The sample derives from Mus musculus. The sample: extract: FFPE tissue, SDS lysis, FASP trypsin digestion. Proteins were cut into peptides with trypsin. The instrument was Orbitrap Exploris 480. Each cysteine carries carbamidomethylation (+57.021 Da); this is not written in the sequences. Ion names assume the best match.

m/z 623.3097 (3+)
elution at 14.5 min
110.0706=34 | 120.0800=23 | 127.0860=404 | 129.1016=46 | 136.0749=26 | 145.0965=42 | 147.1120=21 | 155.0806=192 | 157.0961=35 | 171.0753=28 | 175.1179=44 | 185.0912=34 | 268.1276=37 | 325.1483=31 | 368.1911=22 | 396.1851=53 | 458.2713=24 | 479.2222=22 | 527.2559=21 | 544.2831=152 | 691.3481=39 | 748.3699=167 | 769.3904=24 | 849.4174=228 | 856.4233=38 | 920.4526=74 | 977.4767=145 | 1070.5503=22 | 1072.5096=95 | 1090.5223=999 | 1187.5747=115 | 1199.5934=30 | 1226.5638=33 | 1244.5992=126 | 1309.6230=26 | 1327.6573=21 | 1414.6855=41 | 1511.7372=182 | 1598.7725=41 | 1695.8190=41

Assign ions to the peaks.
110.0706 (H immonium); 145.0965 (a2); 155.0806 (b2-H2O); 175.1179 (y1); 458.2713 (y4); 769.3904 (y7); 856.4233 (y8); 1070.5503 (y10); 1199.5934 (y11); 1327.6573 (y12); 1414.6855 (y13); 1511.7372 (y14); 1598.7725 (y15); 1695.8190 (y16)

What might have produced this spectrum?
* TAPSPSQETLSSHSPVSR, 99%